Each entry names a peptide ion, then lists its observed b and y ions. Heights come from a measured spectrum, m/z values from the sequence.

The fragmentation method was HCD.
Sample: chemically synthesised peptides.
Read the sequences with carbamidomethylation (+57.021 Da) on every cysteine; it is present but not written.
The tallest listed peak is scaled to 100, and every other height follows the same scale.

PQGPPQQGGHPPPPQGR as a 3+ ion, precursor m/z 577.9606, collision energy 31
175.119;36 [y1],
226.119;71 [b2],
232.140;6 [y2],
277.656;11 [y5++],
283.140;10 [b3],
326.182;20 [y6++],
374.709;66 [y7++],
380.193;5 [b4],
477.246;2 [b5],
492.736;6 [b10++],
541.262;2 [b11++],
554.305;15 [y5],
564.289;11 [y11++],
651.357;36 [y6],
686.841;2 [b14++],
725.371;26 [y14++],
748.410;100 [y7],
750.871;3 [b15++],
753.882;74 [y15++],
790.384;12 [b8],
817.911;5 [y16++],
847.406;4 [b9],
885.469;2 [y8],
942.490;4 [y9],
984.465;16 [b10],
999.512;3 [y10],
1127.570;2 [y11],
1255.629;8 [y12],
1352.682;2 [y13]

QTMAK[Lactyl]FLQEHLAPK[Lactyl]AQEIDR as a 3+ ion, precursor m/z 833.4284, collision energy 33
175.119;23 [y1],
290.146;3 [y2],
403.230;4 [y3],
466.246;2 [y7++],
514.772;16 [y8++],
532.273;4 [y4],
660.331;5 [y5],
675.362;8 [y11++],
731.368;14 [y6],
739.884;2 [y12++],
803.913;5 [y13++],
860.455;9 [y14++],
931.484;4 [y7],
933.989;26 [y15++],
1028.537;100 [y8],
1034.047;6 [y16++],
1048.528;2 [b17++],
1069.566;6 [y17++],
1099.574;51 [y9],
1212.658;20 [y10],
1349.717;10 [y11],
1478.760;4 [y12],
1606.818;2 [y13]

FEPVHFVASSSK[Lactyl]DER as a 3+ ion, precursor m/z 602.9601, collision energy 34
175.119;90 [y1],
277.118;57 [b2],
304.162;90 [y2],
305.653;7 [b5++],
353.672;6 [y5++],
419.188;25 [y3],
610.298;17 [b5],
619.305;22 [y4],
667.820;52 [y11++],
706.337;41 [y5],
757.367;9 [b6],
765.881;25 [y13++],
880.401;69 [y7],
951.438;100 [y8],
1050.506;87 [y9],
1197.575;93 [y10],
1334.634;9 [y11]

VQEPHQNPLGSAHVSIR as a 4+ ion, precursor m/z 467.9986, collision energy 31
175.119;97 [y1],
228.134;70 [b2],
228.138;70 [y6+++],
288.203;1 [y2],
306.185;45 [y5++],
346.201;27 [y10+++],
357.177;14 [b3],
360.177;6 [b6++],
375.235;28 [y3],
385.219;10 [y7++],
413.730;53 [y8++],
417.199;20 [b7++],
454.230;28 [b4],
472.588;45 [y13+++],
474.303;70 [y4],
504.939;88 [y14+++],
518.799;50 [y10++],
575.820;36 [y11++],
590.640;17 [y16+++],
611.362;26 [y5],
639.849;12 [y12++],
682.399;9 [y6],
698.342;4 [b13++],
708.379;45 [y13++],
756.905;11 [y14++],
769.432;31 [y7],
826.453;100 [y8],
833.390;21 [b7],
939.537;3 [y9]

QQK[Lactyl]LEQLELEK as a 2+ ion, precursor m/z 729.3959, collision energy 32
147.113;66 [y1],
257.124;41 [b2],
276.155;51 [y2],
350.187;1 [b5++],
389.239;57 [y3],
457.241;21 [b3],
470.759;3 [b7++],
501.279;6 [y8++],
518.282;31 [y4],
535.280;3 [b8++],
570.325;3 [b4],
591.822;2 [b9++],
601.337;7 [y9++],
631.366;36 [y5],
656.343;10 [b10++],
699.367;4 [b5],
759.425;30 [y6],
827.426;6 [b6],
888.467;100 [y7],
940.510;4 [b7],
1001.551;65 [y8],
1069.552;4 [b8],
1201.667;42 [y9],
1311.679;1 [b10],
1329.726;1 [y10]

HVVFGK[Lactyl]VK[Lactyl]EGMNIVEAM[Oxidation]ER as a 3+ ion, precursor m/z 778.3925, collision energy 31
175.119;18 [y1],
237.135;48 [b2],
304.162;9 [y2],
336.203;27 [b3],
370.708;4 [b6++],
375.676;3 [y6++],
420.242;2 [b7++],
451.197;7 [y3],
483.271;17 [b4],
520.300;6 [b8++],
522.234;27 [y4],
540.293;9 [b5],
583.271;1 [y10++],
584.822;7 [b9++],
613.332;13 [b10++],
651.277;74 [y5],
678.853;5 [b11++],
740.409;60 [b6],
747.850;1 [y12++],
750.345;100 [y6],
792.416;15 [b13++],
797.384;4 [y13++],
839.477;56 [b7],
863.429;14 [y7],
906.472;1 [b15++],
941.990;2 [b16++],
977.472;22 [y8],
1039.594;13 [b8],
1108.513;6 [y9],
1165.534;18 [y10],
1168.636;9 [b9],
1225.658;27 [b10],
1294.577;13 [y11],
1356.698;5 [b11],
1470.741;10 [b12],
1494.693;4 [y12],
1583.825;1 [b13],
1593.761;2 [y13]